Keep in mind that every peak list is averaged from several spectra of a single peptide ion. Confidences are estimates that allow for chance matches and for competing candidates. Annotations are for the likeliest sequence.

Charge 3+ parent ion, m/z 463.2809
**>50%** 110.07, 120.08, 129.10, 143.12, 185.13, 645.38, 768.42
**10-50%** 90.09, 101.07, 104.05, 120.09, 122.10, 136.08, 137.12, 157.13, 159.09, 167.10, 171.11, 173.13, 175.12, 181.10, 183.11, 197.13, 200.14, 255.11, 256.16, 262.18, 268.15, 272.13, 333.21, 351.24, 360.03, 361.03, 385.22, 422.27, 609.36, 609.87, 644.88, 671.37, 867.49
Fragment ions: y1 at 185.13; y7 at 671.37; y8 at 768.42; y9 at 867.49; y12 2+ at 609.36; y13 2+ at 644.88; b2 at 171.11; a2 at 143.12; int. AAL at 256.16; int. ALR[+10.0083] at 351.24; int. AALR[+10.0083] at 422.27; y12 2+ isotope at 609.87
Leading candidate: VAALR[+10.0083]VPGGASLTR[+10.0083] (prob. 99%)
Share of listed intensity explained: 39%; Bonds covered: 6 of 13; Source protein: Aspartate--tRNA ligase (aspS, P21889); Residues: 318-331; Residues the ladder does not order: A3-R5, G8-T13

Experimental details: organism=Escherichia coli. Fragmentation: HCD.